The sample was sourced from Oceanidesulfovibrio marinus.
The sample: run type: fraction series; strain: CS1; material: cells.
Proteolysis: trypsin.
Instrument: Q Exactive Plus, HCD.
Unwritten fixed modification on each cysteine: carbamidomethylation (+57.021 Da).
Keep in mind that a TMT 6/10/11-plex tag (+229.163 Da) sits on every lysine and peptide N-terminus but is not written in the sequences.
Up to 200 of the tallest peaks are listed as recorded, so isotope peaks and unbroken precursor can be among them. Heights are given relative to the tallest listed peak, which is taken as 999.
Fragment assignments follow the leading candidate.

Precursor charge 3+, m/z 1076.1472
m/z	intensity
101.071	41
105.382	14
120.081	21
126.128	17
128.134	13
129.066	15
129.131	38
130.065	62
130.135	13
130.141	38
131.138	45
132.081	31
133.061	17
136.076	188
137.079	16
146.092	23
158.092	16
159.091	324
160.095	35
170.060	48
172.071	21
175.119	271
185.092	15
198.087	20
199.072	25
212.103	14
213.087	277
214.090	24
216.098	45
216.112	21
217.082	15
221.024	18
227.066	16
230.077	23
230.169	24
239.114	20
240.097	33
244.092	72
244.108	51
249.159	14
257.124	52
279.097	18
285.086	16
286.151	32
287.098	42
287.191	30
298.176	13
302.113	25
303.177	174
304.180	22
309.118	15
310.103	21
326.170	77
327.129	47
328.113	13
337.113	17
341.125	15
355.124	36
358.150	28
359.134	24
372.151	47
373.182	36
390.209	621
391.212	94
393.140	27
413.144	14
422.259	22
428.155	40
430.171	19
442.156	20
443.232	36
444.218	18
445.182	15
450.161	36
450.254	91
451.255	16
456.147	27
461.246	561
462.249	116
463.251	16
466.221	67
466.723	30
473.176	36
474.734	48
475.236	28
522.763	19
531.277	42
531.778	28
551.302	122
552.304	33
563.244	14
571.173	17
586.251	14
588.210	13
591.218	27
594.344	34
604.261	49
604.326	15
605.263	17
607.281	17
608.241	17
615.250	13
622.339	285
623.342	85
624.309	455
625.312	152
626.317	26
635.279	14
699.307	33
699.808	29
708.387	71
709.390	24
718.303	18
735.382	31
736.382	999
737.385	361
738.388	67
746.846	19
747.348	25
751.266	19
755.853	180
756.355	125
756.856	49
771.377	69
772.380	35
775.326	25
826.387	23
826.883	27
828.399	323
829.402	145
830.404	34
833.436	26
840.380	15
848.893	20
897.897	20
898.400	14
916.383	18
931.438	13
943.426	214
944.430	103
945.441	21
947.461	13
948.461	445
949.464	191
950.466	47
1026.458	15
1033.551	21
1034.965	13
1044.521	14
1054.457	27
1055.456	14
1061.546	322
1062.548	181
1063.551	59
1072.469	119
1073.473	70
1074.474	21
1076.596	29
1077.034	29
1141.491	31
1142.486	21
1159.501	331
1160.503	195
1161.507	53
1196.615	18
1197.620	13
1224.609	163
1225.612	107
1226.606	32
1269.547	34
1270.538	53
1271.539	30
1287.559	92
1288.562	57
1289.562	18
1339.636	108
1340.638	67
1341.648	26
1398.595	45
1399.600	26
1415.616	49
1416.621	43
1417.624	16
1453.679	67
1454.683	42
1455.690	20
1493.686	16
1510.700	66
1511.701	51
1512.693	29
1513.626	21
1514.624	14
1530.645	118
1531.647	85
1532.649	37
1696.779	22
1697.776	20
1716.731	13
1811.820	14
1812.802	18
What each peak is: 175.12 y1 +R; 303.18 y2 +Q; 390.21 y3 +S; 461.25 y4 +A; 624.31 y5 +Y; 771.38 y6 +F; 828.40 y7 +G; 943.43 y8 +D; 1072.47 y9 +E; 1159.50 y10 +S; 1287.56 y11 +Q; 1415.62 y12 +Q; 1530.65 y13 +D; 1716.73 y14 +W; 287.19 b1 +G; 450.25 b2 +Y; 551.30 b3 +T; 622.34 b4 +A; 736.38 b5 +N; 833.44 b6 +P; 948.46 b7 +D; 1061.55 b8 +L; 1224.61 b9 +Y; 1339.64 b10 +D; 1453.68 b11 +N; 1510.70 b12 +G; 1696.78 b13 +W; 1811.82 b14 +D; 158.09 y1-NH3; 286.15 y2-NH3; 373.18 y3-NH3; 443.23 y4-H2O; 444.22 y4-NH3; 607.28 y5-NH3; 1054.46 y9-H2O; 1141.49 y10-H2O; 1269.55 y11-H2O; 1270.54 y11-NH3; 635.28 y11-H2O^2; 1398.60 y12-NH3; 699.31 y12-H2O^2; 1513.63 y13-NH3; 604.33 b4-H2O; 931.44 b7-NH3; 1044.52 b8-NH3; 1493.69 b12-NH3; 422.26 a2; 594.34 a4; 708.39 a5; 1033.55 a8; 1196.62 a9; 172.07 internal NG; 185.09 internal PD-CO; 198.09 internal QS-H2O; 199.07 internal SE-H2O; 212.10 internal NP; 213.09 internal PD; 216.10 internal QS; 216.11 internal GW-CO; 217.08 internal SE; 230.08 internal DN; 244.09 internal DQ; 244.11 internal GW; 257.12 internal QQ; 279.10 internal YD; 287.10 internal DNG; 302.11 internal WD; 326.17 internal PDL; 327.13 internal NPD; 358.15 internal NGW; 359.13 internal GWD; 372.15 internal DQQ; 393.14 internal YDN; 430.17 internal WDQ; 450.16 internal YDNG; 473.18 internal DNGW; 604.26 internal PDLYD; 718.30 internal PDLYDN; 101.07 immonium Q; 120.08 immonium F; 136.08 immonium Y; 159.09 immonium W; 230.17 intact tag; 126.13 reporter; 128.13 reporter; 129.13 reporter; 130.14 reporter; 130.14 reporter; 131.14 reporter; 137.08 immonium Y+i; 160.10 immonium W+i; 214.09 internal PD+i; 304.18 y2+i; 391.21 y3+i; 451.26 b2+i; 462.25 y4+i; 463.25 y4+2i; 552.30 b3+i; 605.26 internal PDLYD+i; 623.34 b4+i; 625.31 y5+i; 626.32 y5+2i; 699.81 y12-H2O^2+i; 709.39 a5+i; 737.39 b5+i; 738.39 b5+2i; 772.38 y6+i; 829.40 y7+i; 830.40 y7+2i; 944.43 y8+i; 945.44 y8+2i; 949.46 b7+i; 950.47 b7+2i; 1055.46 y9-H2O+i; 1062.55 b8+i; 1063.55 b8+2i; 1073.47 y9+i; 1074.47 y9+2i; 1142.49 y10-H2O+i; 1160.50 y10+i; 1161.51 y10+2i; 1197.62 a9+i; 1225.61 b9+i; 1226.61 b9+2i; 1271.54 y11-NH3+i; 1288.56 y11+i; 1289.56 y11+2i; 1340.64 b10+i; 1341.65 b10+2i; 1399.60 y12-NH3+i; 1416.62 y12+i; 1417.62 y12+2i; 1454.68 b11+i; 1455.69 b11+2i; 1511.70 b12+i; 1512.69 b12+2i; 1514.62 y13-NH3+i; 1531.65 y13+i; 1532.65 y13+2i; 1697.78 b13+i
Top candidate: GYTANPDLYDNGWDQQSEDGFYASQR
Reliability: 99%
Next best: -
Mods: only the fixed ones; Monoisotopic mass: 3225.4115 Da; Precursor mass error: +2.6 ppm; Intensity explained: 88%; Cleavages seen: 25 of 25; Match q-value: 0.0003; Source protein: Outer membrane homotrimeric porin (DQK91_00960, A0A6P1ZL49); Position in protein: 37-62; Protein's organism: Oceanidesulfovibrio marinus